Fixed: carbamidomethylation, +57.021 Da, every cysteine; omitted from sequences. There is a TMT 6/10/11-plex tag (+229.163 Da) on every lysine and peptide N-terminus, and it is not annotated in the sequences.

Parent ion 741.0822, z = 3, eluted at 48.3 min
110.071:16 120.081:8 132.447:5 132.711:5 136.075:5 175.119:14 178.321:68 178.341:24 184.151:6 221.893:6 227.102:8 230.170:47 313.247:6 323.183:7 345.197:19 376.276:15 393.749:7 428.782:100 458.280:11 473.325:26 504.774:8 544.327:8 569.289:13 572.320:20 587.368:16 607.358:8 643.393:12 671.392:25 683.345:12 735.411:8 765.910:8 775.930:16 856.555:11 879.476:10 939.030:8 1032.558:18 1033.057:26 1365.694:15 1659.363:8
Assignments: 376.28 [y1 +K]; 473.33 [y2 +P]; 587.37 [y3 +N]; 856.56 [y5 +LR]; 428.78 [y5^2]; 607.36 [y8^2 +EID]; 775.93 [y11^2 +AHE]; 939.03 [y14^2 +LNV]; 345.20 [b1 +D]; 458.28 [b2 +L]; 572.32 [b3 +N]; 671.39 [b4 +V]; 504.77 [b7^2 +AHE]; 569.29 [b8^2 +E]; 1365.69 [b10 +ID]; 683.35 [b10^2]; 544.33 [a3]; 643.39 [a4]; 735.41 [precursor-NH3^3]; 110.07 [imm H]; 230.17 [tag ion]
Suggested sequence: DLNVAHEEIDLRNPK 99%
Error: -0.9 ppm
Cleavages seen: 10 of 14
Organism: Homo sapiens
Residues whose order the peaks leave open: A5-E7, I9-D10, L11-R12

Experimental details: The sample was taken from Homo sapiens. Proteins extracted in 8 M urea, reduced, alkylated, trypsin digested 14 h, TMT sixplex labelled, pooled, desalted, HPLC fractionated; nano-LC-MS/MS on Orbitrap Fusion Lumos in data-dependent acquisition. Recorded for this sample: material: cultured cells. Enzyme used for proteolysis: trypsin. How were the spectra acquired? On Orbitrap Fusion Lumos, using HCD.